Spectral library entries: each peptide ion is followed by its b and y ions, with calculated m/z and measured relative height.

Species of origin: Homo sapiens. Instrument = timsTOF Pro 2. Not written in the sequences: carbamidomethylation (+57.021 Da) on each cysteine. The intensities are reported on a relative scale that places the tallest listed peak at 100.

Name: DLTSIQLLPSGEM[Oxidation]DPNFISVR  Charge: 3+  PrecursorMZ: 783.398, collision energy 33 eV
330.166 12 = b_3
361.219 68 = y_3
416.737 80 = y_7²⁺
474.303 70 = y_4
530.282 79 = b_5
658.341 69 = b_6
732.843 94 = y_13²⁺
735.415 100 = y_6
771.425 59 = b_7
789.385 56 = y_14²⁺
832.468 53 = y_7
884.509 45 = b_8
909.956 64 = y_16²⁺
947.495 47 = y_8
1060.538 75 = y_19²⁺

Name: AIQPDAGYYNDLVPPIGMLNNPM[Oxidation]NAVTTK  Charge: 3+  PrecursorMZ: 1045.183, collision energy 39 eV
349.208 29 = y_3
448.277 26 = y_4
496.247 57 = y_9²⁺
519.314 69 = y_5
525.267 50 = b_5
596.304 78 = b_6
609.811 82 = y_11²⁺
633.357 49 = y_6
653.325 58 = b_7
703.842 82 = y_13²⁺
808.910 71 = y_15²⁺
857.437 100 = y_16²⁺
877.445 33 = y_8
906.971 77 = y_17²⁺
979.452 59 = b_9
991.488 47 = y_9
1021.026 45 = y_19²⁺
1093.495 16 = b_10
1105.531 46 = y_10
1411.180 69 = y_26²⁺
1420.674 28 = b_13

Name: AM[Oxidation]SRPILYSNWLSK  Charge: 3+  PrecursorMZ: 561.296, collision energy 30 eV
231.610 14 = b_4²⁺
234.145 33 = y_2
347.229 40 = y_3
393.221 29 = b_7²⁺
449.227 40 = y_7²⁺
462.213 17 = b_4
474.752 40 = b_8²⁺
533.308 26 = y_4
647.351 32 = y_5
672.350 100 = b_6
732.404 42 = y_12²⁺
734.383 56 = y_6
785.434 35 = b_7
805.922 40 = y_13²⁺
897.446 23 = y_7
948.497 27 = b_8
1220.667 22 = y_10

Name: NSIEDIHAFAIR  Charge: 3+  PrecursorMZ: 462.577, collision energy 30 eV
315.166 25 = b_3
357.706 100 = y_6²⁺
359.240 25 = y_3
471.761 45 = y_8²⁺
506.309 36 = y_4
536.283 26 = y_9²⁺
577.346 62 = y_5
592.825 28 = y_10²⁺
714.405 45 = y_6
827.489 34 = y_7
942.516 16 = y_8
1071.558 20 = y_9